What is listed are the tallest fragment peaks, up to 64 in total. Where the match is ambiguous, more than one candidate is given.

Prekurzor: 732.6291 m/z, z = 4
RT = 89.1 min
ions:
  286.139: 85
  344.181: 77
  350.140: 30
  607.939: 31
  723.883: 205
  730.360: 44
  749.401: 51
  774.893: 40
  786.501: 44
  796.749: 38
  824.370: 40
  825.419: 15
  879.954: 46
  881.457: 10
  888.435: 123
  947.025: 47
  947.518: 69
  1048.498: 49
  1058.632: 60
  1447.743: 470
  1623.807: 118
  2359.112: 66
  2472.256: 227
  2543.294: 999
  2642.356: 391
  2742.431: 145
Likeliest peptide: GEVVASTFDEPASRHVQVAEMVIEKAK 60%
Precursor neutral mass: 2926.487 Da
Fragment annotation: 286.139 is b(3), 881.457 is y(24)^3, 947.025 is y(17)^2, 947.518 is y(8), 2472.256 is y(22), 2543.294 is y(23), 2642.356 is y(24)

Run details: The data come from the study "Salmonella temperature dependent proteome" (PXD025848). Origin (species): Salmonella enterica subsp. enterica serovar Typhimurium str. 14028S. Sample details: strain: 14028s (NCTC 12023); genotype: wild type; material: whole cell lysate; treatment: growth temperature 20 °C; medium: LB medium. Proteolysis was carried out with trypsin. The peptides were measured on Q Exactive.